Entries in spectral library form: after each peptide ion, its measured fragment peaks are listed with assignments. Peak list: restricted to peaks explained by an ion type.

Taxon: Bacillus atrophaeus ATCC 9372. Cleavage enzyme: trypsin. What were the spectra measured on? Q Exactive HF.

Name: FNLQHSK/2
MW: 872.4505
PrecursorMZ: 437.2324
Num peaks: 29
84.045 2 immonium Q-NH3
84.081 10 immonium K-NH3
86.097 10 immonium L/I
101.108 2 immonium K
110.071 10 immonium H
120.081 100 immonium F
129.102 23 y1-H2O
130.086 3 y1-NH3
147.112 10 y1
200.138 2 internal NL-CO
216.138 2 y2-H2O
225.098 4 internal HS
228.135 2 internal NL
234.122 3 a2
234.144 5 y2
245.091 5 b2-NH3
262.117 17 b2
353.191 4 y3-H2O
363.699 5 y6(2+)
371.205 12 y3
375.197 1 b3
379.205 3 internal LQH
466.243 2 internal LQHS
481.252 3 y4-H2O
482.238 5 y4-NH3
499.262 4 y4
612.347 9 y5
709.354 1 b6-H2O
726.385 4 y6
Confidence in the match: 99%

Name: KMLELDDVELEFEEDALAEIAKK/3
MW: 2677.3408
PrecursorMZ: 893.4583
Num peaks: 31
215.139 18 internal LE-CO
243.134 22 internal LE
249.124 14 internal EF-CO
277.118 24 internal EF
346.244 18 y3
356.216 13 internal LEL
459.328 16 y4
502.265 11 b4
588.372 19 y5
615.343 11 b5
659.413 52 y6
682.351 18 y12(2+)
730.368 12 b6
772.495 37 y7
843.532 28 y8
845.407 32 b7
940.542 17 y9-H2O
944.472 42 b8
958.564 49 y9
1037.482 18 b18-NH3(2+)
1055.507 11 b9-H2O
1073.517 100 b9
1087.597 55 y10
1168.580 12 b10-H2O
1186.605 39 b10
1216.640 44 y11
1315.643 53 b11
1363.712 54 y12
1462.702 13 b12
1463.706 14 b12 iso1
1492.760 28 y13
Confidence in the match: 99%

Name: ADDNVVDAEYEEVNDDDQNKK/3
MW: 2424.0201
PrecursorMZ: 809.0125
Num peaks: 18
187.071 43 b2
302.097 40 b3
316.112 29 internal DAE
345.104 28 internal DDN
399.114 33 b4-NH3
416.139 38 b4
498.178 27 b5-NH3
515.208 52 b5
848.860 53 y14(2+)
862.384 25 y7
906.374 79 y15(2+)
955.909 74 y16(2+)
956.407 100 y16(2+) iso1
976.424 74 y8
1075.491 41 y9
1204.535 42 y10
1333.580 39 y11
1496.657 35 y12
Confidence in the match: 99%

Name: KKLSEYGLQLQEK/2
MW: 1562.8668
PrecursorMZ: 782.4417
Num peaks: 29
129.102 100 y1-H2O
130.086 9 y1-NH3
257.196 25 b2
258.144 23 y2-H2O
276.155 23 y2
370.279 34 b3
386.204 14 y3-H2O
387.187 19 y3-NH3
404.211 17 y3
457.312 17 b4
517.296 30 y4
586.355 21 b5
644.860 12 b11(2+)
645.353 24 y5
709.389 18 b12(2+)
709.882 10 y12-NH3(2+)
718.389 58 y12(2+)
749.415 25 b6
773.429 18 p-H2O(2+)
773.925 30 p-NH3(2+)
815.458 36 y7
919.519 19 b8
978.516 34 y8
1047.575 13 b9
1107.561 13 y9
1160.661 24 b10
1194.597 65 y10
1288.706 15 b11
1307.688 84 y11
Confidence in the match: 99%

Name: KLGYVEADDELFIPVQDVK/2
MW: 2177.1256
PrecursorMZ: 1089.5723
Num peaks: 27
197.127 3 internal PV
242.187 4 b2
246.180 13 y2
325.185 9 internal PVQ
361.210 5 y3
434.274 4 a4
440.212 16 internal PVQD
462.271 6 b4
472.240 6 y4-NH3
489.265 9 y4
533.346 6 a5
539.281 8 internal PVQDV
561.336 9 b5
685.386 100 y6
690.378 6 b6
798.468 11 y7
800.413 17 y14-H2O(2+)
876.435 7 b8
945.544 9 y8
1187.658 4 y10
1233.589 7 b11
1380.679 19 b12
1417.698 5 y12
1488.748 6 y13
1493.750 45 b13
1617.773 7 y14
1716.858 7 y15
Confidence in the match: 99%